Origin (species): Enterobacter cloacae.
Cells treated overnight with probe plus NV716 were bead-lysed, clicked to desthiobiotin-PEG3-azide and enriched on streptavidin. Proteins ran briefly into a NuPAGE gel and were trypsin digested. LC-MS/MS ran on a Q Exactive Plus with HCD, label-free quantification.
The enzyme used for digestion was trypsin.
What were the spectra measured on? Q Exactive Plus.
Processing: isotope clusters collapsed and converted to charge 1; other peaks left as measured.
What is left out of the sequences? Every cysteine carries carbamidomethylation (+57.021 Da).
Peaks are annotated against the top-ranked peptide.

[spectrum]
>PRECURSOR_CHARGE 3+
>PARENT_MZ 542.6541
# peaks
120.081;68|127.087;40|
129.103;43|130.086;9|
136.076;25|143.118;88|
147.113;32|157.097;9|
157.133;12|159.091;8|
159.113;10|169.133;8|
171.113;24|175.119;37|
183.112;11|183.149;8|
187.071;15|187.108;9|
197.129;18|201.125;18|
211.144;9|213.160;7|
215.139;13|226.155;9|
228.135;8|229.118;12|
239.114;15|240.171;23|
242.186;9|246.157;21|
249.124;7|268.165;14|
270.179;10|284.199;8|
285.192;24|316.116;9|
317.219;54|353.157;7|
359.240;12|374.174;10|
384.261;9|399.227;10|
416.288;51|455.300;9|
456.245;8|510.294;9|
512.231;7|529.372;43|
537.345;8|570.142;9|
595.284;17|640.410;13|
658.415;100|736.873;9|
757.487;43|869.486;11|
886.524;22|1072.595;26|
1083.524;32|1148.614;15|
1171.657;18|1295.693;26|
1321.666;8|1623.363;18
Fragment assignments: 129.103 [y1-H2O], 130.086 [y1-NH3], 143.118 [a2], 147.113 [y1], 157.097 [int VG], 159.113 [y3++], 171.113 [b2], 187.071 [int GE], 201.125 [int EV-CO], 213.160 [int IV], 229.118 [int EV], 242.186 [y2-H2O], 284.199 [b3], 285.192 [int IK[Carbamyl]], 316.116 [int GEE], 317.219 [y3], 384.261 [int IK[Carbamyl]V], 399.227 [int EIVG], 416.288 [y4], 455.300 [b4], 529.372 [y5], 537.345 [b5-NH3], 640.410 [y6-H2O], 658.415 [y6], 757.487 [y7], 886.524 [y8], 1072.595 [y10], 1171.657 [y11]
Candidate: GIIK[Carbamyl]VGEEVEIVGIK 90%
Modifications: carbamylation on K4 | Formula: C73H128N18O23 | Calculated monoisotopic mass: 1624.9400 Da | Bond coverage: 11 of 14 | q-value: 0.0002 | Order not fixed by the main ion series: G1-I2, G6-E7, G13-I14